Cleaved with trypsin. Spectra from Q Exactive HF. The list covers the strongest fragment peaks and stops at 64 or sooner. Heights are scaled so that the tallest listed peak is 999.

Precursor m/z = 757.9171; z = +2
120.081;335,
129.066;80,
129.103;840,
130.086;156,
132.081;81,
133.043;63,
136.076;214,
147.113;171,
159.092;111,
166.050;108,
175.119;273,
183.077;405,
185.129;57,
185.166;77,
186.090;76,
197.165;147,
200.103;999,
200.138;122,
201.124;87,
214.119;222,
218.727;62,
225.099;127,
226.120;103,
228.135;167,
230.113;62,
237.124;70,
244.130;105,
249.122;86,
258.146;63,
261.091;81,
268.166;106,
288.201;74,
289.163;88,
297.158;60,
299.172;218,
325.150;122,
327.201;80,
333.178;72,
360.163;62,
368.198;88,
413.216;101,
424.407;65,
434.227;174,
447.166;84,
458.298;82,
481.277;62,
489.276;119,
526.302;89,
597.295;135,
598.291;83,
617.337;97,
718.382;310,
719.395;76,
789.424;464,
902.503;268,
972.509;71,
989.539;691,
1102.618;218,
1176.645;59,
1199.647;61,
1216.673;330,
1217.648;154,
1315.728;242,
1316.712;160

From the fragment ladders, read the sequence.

Precursor m/z 757.9171 at 2+ works out to 1513.820 Da neutral mass.

y series, C-terminal end first, starting from the mass of water plus a proton (19.018):
y1 175.119: +156.101 = R
y2 289.163: +114.044 = N
y4 489.276: +200.113 = maybe L/I + S, or T + V; order not shown
y5 617.337: +128.061 = Q
y6 718.382: +101.045 = T
y7 789.424: +71.042 = A
y8 902.503: +113.079 = L/I
y9 989.539: +87.036 = S
y10 1102.618: +113.079 = L/I
y11 1216.673: +114.055 = N
y12 1315.728: +99.055 = V
Delta (MH+ - last y): 199.10 = maybe A + Q; order not shown

Starting from a proton (1.007), the b series reads from the N-terminus:
b2 200.103: +199.096 = maybe A + Q; order not shown
b3 299.172: +99.069 = V
b4 413.216: +114.044 = N
b5 526.302: +113.086 = L/I

That gives [199.096]VNLSLATQ[200.113]NR; these steps do not settle the rest. Read L as L or I.

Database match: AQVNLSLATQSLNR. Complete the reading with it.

Gap 199.096 -> AQ (199.096)
Gap 200.113 -> SL (200.116)
Peptide mass: 1513.821 Da (calculated).

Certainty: 99%
Fragment assignments:
175.12  y1
183.08  b2-NH3
185.13  int LA
200.10  b2
200.14  int QV-CO
201.12  int LS
214.12  int VN
228.14  int QV
230.11  int TQ
289.16  y2
299.17  b3
327.20  int VNL
413.22  b4
489.28  y4
526.30  b5
617.34  y5
718.38  y6
789.42  y7
902.50  y8
972.51  y9-NH3
989.54  y9
1102.62  y10
1199.65  y11-NH3
1216.67  y11
1315.73  y12